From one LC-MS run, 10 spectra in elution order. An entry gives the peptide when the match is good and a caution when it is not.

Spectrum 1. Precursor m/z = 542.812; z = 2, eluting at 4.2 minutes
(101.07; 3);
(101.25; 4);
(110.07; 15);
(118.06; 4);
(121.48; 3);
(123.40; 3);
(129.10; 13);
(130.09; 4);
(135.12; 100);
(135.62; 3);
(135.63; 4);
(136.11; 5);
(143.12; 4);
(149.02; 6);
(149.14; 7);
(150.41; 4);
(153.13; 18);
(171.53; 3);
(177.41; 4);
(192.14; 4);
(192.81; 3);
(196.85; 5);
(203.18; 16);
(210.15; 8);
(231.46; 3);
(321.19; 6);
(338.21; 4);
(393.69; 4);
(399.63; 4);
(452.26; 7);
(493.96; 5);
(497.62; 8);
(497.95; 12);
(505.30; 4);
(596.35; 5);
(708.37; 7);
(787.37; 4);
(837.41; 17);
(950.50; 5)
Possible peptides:
1) K(+6)IEGAQNQGK(+6) (confidence 0.99)
Theoretical neutral mass: 1083.6075 Da; Source protein: Ribosome-binding protein 1 (Rrbp1, Q99PL5); Species: Mus musculus; Measured neutral mass: 1083.609 Da
Assignments: y1 at 153.13 | y2 at 210.15 | y3 at 338.21 | y4 at 452.26 | y7 at 708.37 | y8 at 837.41 | y9 at 950.50 | b5 at 505.30 | y1-H2O at 135.12 | y1-NH3 at 136.11 | y2-H2O at 192.14 | y3-NH3 at 321.19 | Imm-Q at 101.07

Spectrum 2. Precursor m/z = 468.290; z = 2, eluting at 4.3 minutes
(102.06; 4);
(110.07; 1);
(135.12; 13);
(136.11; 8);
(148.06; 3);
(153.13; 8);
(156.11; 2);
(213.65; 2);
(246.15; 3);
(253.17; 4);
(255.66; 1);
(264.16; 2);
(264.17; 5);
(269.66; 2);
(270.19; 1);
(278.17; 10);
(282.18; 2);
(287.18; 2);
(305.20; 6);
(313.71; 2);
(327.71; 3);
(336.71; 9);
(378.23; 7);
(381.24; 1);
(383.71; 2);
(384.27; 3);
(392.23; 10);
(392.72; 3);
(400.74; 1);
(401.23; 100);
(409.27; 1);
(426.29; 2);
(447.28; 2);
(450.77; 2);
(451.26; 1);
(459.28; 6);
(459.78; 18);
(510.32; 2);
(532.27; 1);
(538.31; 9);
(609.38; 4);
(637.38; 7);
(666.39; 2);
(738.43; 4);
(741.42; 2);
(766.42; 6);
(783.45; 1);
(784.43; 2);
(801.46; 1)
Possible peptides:
1) K(+6)R(+6)EEVEK(+6) (confidence 0.80)
Measured neutral mass: 934.565 Da
Assignments: y1 at 153.13 | y2 at 282.18 | y3 at 381.24 | y6 at 801.46 | y6++ at 401.23 | b3 at 426.29 | b4++ at 278.17 | b5++ at 327.71 | b6 at 783.45 | b6++ at 392.23 | y1-H2O at 135.12 | y1-NH3 at 136.11 | y2-H2O at 264.16 | y6-NH3 at 784.43 | y6-NH3++ at 392.72 | b3-NH3 at 409.27 | b4-NH3 at 538.31 | b4-NH3++ at 269.66 | b5-NH3 at 637.38 | b6-NH3 at 766.42 | b6-NH3++ at 383.71 | p-H2O++ at 459.28 | p-NH3++ at 459.78 | Imm-E at 102.06

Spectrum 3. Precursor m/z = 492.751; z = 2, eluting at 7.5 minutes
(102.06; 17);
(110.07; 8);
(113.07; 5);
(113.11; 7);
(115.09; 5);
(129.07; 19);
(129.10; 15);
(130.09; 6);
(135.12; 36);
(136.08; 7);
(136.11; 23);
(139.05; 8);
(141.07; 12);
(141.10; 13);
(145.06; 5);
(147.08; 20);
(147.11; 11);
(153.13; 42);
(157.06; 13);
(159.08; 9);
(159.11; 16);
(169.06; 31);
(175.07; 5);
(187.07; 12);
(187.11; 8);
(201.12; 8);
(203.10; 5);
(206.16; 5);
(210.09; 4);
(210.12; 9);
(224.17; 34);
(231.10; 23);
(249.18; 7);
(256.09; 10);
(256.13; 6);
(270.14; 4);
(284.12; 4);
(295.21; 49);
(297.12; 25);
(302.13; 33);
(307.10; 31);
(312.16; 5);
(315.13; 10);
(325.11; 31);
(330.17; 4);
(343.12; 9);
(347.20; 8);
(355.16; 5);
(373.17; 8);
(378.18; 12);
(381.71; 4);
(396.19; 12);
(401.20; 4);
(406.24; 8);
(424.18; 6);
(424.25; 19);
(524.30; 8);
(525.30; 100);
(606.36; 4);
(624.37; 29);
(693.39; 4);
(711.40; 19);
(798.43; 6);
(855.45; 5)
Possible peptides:
1) EGSSVTEAAK(+6) (confidence 0.99)
Theoretical neutral mass: 983.4867 Da; Source protein: Band 4.1-like protein 3 (Epb41l3, Q9WV92); Position in protein: 737-746; Species: Mus musculus; Measured neutral mass: 983.487 Da
Assignments: y1 at 153.13 | y2 at 224.17 | y3 at 295.21 | y4 at 424.25 | y5 at 525.30 | y6 at 624.37 | y7 at 711.40 | y8 at 798.43 | y9 at 855.45 | b2 at 187.07 | y1-H2O at 135.12 | y1-NH3 at 136.11 | y2-H2O at 206.16 | y4-H2O at 406.24 | y6-H2O at 606.36 | y7-H2O at 693.39 | y7-H2O++ at 347.20 | b2-H2O at 169.06 | b3-H2O at 256.09 | b4-H2O at 343.12 | a1 at 102.06 | a2 at 159.08 | GS internal at 145.06 | SS-CO internal at 147.08 | SS-H2O internal at 157.06 | SV-CO internal at 159.11 | SS internal at 175.07 | SV internal at 187.11 | VT internal at 201.12 | TE-CO internal at 203.10 | TE internal at 231.10 | TEA-H2O internal at 284.12 | TEA internal at 302.13 | VTE-H2O internal at 312.16 | VTE internal at 330.17 | TEAA internal at 373.17 | VTEA internal at 401.20

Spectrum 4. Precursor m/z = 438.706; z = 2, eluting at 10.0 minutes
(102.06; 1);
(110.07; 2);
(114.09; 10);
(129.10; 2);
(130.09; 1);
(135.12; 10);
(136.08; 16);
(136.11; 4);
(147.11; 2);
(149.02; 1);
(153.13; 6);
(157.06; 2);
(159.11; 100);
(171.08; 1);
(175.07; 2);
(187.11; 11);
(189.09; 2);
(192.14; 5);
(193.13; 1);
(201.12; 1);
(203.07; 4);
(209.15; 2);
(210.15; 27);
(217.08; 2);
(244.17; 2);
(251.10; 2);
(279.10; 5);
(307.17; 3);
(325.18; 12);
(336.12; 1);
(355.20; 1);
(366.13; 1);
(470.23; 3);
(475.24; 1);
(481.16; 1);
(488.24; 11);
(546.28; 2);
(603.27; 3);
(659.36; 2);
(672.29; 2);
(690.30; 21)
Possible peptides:
1) SVSDYDGK(+6) (confidence 0.99)
Theoretical neutral mass: 875.3968 Da; Source protein: Protein disulfide-isomerase (P4hb, P09103); Position in protein: 266-273; Species: Mus musculus; Measured neutral mass: 875.397 Da
Assignments: y1 at 153.13 | y2 at 210.15 | y3 at 325.18 | y4 at 488.24 | y5 at 603.27 | y6 at 690.30 | b2 at 187.11 | y1-H2O at 135.12 | y1-NH3 at 136.11 | y2-H2O at 192.14 | y2-NH3 at 193.13 | y3-H2O at 307.17 | y4-H2O at 470.23 | y6-H2O at 672.29 | a2 at 159.11 | SD-CO internal at 175.07 | SD internal at 203.07 | DY-CO internal at 251.10 | DY internal at 279.10 | YDG internal at 336.12 | SDY internal at 366.13 | SDYD internal at 481.16 | Imm-Y at 136.08

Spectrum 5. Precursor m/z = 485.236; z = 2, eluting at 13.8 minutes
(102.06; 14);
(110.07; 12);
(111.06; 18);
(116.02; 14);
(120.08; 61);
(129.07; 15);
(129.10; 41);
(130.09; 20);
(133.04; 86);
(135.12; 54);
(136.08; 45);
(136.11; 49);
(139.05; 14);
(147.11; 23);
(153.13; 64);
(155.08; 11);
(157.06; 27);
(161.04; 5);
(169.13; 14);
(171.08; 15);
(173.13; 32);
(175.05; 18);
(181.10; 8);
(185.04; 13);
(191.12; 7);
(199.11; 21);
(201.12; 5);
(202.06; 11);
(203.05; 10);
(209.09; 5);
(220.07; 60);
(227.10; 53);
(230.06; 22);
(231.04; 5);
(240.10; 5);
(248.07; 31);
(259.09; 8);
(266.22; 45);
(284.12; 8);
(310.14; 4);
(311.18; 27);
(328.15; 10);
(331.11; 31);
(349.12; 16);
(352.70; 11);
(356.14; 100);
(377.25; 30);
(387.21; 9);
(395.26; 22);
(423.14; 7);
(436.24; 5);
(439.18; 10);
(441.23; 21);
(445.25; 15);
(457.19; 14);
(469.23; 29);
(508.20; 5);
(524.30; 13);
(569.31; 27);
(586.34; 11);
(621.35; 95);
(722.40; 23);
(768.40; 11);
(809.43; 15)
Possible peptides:
1) C(cam)STPEEIK(+6) (confidence 0.99)
Theoretical neutral mass: 968.4580 Da; Source protein: Destrin (Dstn, Q9R0P5); Position in protein: 23-30; Species: Mus musculus; Measured neutral mass: 968.457 Da
Assignments: y1 at 153.13 | y2 at 266.22 | y3 at 395.26 | y4 at 524.30 | y5 at 621.35 | y5++ at 311.18 | y6 at 722.40 | y7 at 809.43 | b2 at 248.07 | b3 at 349.12 | y1-H2O at 135.12 | y1-NH3 at 136.11 | y3-H2O at 377.25 | y6-H2O++ at 352.70 | b2-H2O at 230.06 | b3-H2O at 331.11 | a1 at 133.04 | a2 at 220.07 | TP-H2O internal at 181.10 | TP internal at 199.11 | PE-H2O internal at 209.09 | PE internal at 227.10 | EE internal at 259.09 | TPE-H2O internal at 310.14 | TPE internal at 328.15 | PEE internal at 356.14 | TPEE internal at 457.19 | PEEI internal at 469.23 | Imm-E at 102.06

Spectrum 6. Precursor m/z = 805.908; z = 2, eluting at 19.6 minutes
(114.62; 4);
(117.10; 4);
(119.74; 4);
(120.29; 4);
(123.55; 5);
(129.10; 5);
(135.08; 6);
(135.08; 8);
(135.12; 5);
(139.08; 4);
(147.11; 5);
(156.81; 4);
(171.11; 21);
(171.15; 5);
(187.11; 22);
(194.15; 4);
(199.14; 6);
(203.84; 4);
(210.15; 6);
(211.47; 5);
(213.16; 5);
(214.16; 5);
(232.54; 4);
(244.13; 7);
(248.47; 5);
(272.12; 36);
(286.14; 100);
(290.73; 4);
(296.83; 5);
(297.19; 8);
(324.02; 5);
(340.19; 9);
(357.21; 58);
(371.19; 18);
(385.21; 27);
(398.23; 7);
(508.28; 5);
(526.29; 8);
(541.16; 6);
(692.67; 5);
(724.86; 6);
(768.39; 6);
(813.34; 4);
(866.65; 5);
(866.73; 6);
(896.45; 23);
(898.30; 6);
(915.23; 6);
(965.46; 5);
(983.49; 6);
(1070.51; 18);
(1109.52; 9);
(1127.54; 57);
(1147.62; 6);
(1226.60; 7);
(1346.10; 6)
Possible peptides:
1) IGDVVGSSGANQQTSGK(+6) (confidence 0.99)
Theoretical neutral mass: 1609.8003 Da; Source protein: Phospholipase A-2-activating protein (Plaa, P27612); Position in protein: 377-393; Species: Mus musculus; Measured neutral mass: 1609.801 Da
Assignments: y2 at 210.15 | y3 at 297.19 | y4 at 398.23 | y5 at 526.29 | y7 at 768.39 | y9 at 896.45 | y10 at 983.49 | y11 at 1070.51 | y12 at 1127.54 | y13 at 1226.60 | b2 at 171.11 | b3 at 286.14 | b4 at 385.21 | y1-H2O at 135.12 | y5-H2O at 508.28 | a4 at 357.21 | VV-CO internal at 171.15 | VV internal at 199.14 | VGS internal at 244.13 | GDV internal at 272.12 | GDVV internal at 371.19

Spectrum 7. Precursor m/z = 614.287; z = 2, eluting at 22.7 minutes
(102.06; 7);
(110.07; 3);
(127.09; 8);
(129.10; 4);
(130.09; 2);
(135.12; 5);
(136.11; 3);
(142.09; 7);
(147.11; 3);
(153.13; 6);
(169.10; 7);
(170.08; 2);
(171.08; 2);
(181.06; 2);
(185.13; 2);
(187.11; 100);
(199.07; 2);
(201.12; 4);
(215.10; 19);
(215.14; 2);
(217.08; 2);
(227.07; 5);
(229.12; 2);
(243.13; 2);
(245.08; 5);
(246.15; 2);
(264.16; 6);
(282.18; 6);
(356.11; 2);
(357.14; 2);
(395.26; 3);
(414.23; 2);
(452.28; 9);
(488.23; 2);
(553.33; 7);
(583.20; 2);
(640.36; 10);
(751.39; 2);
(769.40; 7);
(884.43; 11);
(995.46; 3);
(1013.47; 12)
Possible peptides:
1) DVEDESTGLEK(+6) (confidence 0.99)
Theoretical neutral mass: 1226.5610 Da; Source protein: Serpin B5 (Serpinb5, P70124); Position in protein: 235-245; Species: Mus musculus; Measured neutral mass: 1226.559 Da
Assignments: y1 at 153.13 | y2 at 282.18 | y3 at 395.26 | y4 at 452.28 | y5 at 553.33 | y6 at 640.36 | y7 at 769.40 | y8 at 884.43 | y9 at 1013.47 | b2 at 215.10 | y1-H2O at 135.12 | y1-NH3 at 136.11 | y2-H2O at 264.16 | y7-H2O at 751.39 | y9-H2O at 995.46 | a2 at 187.11 | ES-H2O internal at 199.07 | VE-CO internal at 201.12 | LE-CO internal at 215.14 | ES internal at 217.08 | ED-H2O internal at 227.07 | VE internal at 229.12 | LE internal at 243.13 | ED internal at 245.08 | Imm-E at 102.06

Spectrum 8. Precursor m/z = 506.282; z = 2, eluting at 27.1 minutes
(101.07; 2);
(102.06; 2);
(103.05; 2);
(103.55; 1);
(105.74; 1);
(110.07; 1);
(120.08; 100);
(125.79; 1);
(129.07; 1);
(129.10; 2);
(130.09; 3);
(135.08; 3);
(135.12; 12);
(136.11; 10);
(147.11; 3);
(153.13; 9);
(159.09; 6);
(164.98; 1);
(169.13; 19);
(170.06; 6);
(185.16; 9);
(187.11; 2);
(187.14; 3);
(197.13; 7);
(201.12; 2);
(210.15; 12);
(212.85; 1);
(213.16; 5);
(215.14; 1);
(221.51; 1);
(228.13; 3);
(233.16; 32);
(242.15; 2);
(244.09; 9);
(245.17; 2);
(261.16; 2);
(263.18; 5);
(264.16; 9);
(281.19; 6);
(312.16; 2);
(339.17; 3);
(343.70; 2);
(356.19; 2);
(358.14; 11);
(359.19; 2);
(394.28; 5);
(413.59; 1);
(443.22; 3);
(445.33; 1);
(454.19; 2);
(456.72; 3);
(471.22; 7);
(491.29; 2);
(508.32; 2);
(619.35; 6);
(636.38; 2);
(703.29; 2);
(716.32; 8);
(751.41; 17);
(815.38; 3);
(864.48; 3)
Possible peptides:
1) FLDQNLQK(+6) (confidence 0.99)
Theoretical neutral mass: 1010.5492 Da; Source protein: Desmoplakin (Dsp, E9Q557); Position in protein: 1069-1076; Species: Mus musculus; Measured neutral mass: 1010.549 Da
Assignments: y1 at 153.13 | y2 at 281.19 | y3 at 394.28 | y4 at 508.32 | y5 at 636.38 | y6 at 751.41 | y7 at 864.48 | b2 at 261.16 | y1-H2O at 135.12 | y1-NH3 at 136.11 | y2-H2O at 263.18 | y2-NH3 at 264.16 | y4-NH3 at 491.29 | y5-NH3 at 619.35 | a2 at 233.16 | NL internal at 228.13 | LQ internal at 242.15 | DQ internal at 244.09 | QNL internal at 356.19 | DQN internal at 358.14 | LDQN internal at 471.22 | Imm-Q at 101.07 | Imm-F at 120.08

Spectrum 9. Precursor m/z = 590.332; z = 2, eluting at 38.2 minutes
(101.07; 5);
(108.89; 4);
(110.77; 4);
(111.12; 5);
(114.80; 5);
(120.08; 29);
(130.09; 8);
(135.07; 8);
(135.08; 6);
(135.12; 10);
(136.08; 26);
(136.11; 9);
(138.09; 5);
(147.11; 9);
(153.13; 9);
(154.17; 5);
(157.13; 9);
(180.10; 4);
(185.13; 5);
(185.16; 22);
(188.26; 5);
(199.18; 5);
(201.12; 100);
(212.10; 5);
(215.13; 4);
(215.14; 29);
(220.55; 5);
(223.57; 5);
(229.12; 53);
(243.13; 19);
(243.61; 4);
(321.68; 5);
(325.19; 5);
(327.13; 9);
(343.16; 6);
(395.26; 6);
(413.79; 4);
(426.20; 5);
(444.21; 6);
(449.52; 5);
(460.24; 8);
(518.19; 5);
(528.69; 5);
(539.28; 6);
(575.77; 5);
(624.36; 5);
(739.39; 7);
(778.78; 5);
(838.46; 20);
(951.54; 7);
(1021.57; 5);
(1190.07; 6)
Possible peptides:
1) DLIVDQTIEK(+6) (confidence 0.50)
2) DLLVDQTIEK(+6) (confidence 0.50)
The sequence fits with Ile and with Leu.
Measured neutral mass: 1178.649 Da
Assignments, assuming the first: y1 at 153.13 | y3 at 395.26 | y5 at 624.36 | y6 at 739.39 | y7 at 838.46 | y8 at 951.54 | b2 at 229.12 | y1-H2O at 135.12 | y1-NH3 at 136.11 | a2 at 201.12 | VDQ internal at 343.16 | VDQT internal at 444.21 | Imm-Q at 101.07

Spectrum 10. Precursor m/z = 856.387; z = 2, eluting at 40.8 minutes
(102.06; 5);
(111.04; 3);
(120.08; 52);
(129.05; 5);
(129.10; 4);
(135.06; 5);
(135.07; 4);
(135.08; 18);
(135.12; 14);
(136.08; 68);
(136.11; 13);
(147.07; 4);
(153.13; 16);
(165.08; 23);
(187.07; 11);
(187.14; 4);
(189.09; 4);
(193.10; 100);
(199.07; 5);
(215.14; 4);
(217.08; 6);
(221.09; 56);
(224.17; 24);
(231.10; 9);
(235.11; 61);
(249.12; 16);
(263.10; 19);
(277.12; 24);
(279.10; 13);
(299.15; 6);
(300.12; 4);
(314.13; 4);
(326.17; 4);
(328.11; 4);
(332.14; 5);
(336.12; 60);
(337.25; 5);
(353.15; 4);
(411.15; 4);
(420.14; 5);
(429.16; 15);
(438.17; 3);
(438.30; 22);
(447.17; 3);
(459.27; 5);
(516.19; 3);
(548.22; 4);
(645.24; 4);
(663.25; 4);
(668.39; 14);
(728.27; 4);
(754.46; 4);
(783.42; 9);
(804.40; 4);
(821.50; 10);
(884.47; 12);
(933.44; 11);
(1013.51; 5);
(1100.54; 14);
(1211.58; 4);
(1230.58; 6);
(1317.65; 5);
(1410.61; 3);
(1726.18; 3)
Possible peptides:
1) GYDFESETDTETIAK(+6) (confidence 0.99)
Theoretical neutral mass: 1710.7568 Da; Source protein: Glutamine--fructose-6-phosphate aminotransferase [isomerizing] 1 (Gfpt1, P47856); Position in protein: 140-154; Species: Mus musculus; Measured neutral mass: 1710.759 Da
Assignments: y1 at 153.13 | y2 at 224.17 | y3 at 337.25 | y4 at 438.30 | y6 at 668.39 | y7 at 783.42 | y8 at 884.47 | y9 at 1013.51 | y10 at 1100.54 | b2 at 221.09 | b3 at 336.12 | y1-H2O at 135.12 | y1-NH3 at 136.11 | y11-H2O at 1211.58 | a2 at 193.10 | TI-CO internal at 187.14 | ES-CO internal at 189.09 | ES-H2O internal at 199.07 | TI internal at 215.14 | ES internal at 217.08 | ET internal at 231.10 | DF-CO internal at 235.11 | FE-CO internal at 249.12 | DF internal at 263.10 | FE internal at 277.12 | YD internal at 279.10 | TET-H2O internal at 314.13 | TET internal at 332.14 | ESET internal at 447.17 | Imm-E at 102.06 | Imm-F at 120.08 | Imm-Y at 136.08

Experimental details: Sample origin: Mus musculus. Conditions of this sample: treatment: germ-free. Cleaved with trypsin. Fragmentation | HCD.